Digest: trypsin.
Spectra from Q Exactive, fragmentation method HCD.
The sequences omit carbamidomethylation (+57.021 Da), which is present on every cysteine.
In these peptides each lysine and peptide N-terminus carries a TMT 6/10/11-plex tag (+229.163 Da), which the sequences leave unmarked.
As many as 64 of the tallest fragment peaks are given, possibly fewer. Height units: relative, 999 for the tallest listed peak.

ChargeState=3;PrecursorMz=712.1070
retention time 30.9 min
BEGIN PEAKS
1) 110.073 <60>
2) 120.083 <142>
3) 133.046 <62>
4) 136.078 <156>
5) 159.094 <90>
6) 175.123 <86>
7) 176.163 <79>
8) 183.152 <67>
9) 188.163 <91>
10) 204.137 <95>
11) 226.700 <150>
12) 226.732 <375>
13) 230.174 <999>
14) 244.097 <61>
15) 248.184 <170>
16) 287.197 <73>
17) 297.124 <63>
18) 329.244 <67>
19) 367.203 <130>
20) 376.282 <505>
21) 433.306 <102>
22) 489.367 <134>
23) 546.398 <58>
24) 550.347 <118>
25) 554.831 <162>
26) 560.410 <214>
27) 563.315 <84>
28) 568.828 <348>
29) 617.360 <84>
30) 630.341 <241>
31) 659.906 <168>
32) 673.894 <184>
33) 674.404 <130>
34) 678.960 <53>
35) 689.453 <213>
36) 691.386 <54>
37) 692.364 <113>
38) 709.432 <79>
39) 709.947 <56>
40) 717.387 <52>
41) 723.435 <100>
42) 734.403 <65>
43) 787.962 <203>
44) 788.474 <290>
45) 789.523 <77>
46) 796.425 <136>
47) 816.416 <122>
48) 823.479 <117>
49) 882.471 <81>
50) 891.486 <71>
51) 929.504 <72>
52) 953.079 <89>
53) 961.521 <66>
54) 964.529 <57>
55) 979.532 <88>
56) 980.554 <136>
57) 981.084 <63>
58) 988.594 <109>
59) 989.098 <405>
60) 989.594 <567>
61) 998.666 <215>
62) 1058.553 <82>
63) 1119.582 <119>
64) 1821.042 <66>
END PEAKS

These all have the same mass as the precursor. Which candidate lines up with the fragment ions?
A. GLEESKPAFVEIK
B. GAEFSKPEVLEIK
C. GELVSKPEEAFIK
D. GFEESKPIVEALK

Which one? D, GFEESKPIVEALK.

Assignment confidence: confident, 99%
Fragment annotation: {"120.083": "Imm-F", "230.174": "tag ion", "287.197": "b1", "376.282": "y1", "489.367": "y2", "560.410": "y3", "563.315": "b3", "568.828": "b6^2", "617.360": "b7^2", "673.894": "b8^2", "674.404": "b8^2+i", "689.453": "y4", "692.364": "b4", "723.435": "b9^2", "787.962": "b10^2", "788.474": "b10^2+i", "823.479": "b11^2", "998.666": "y7"}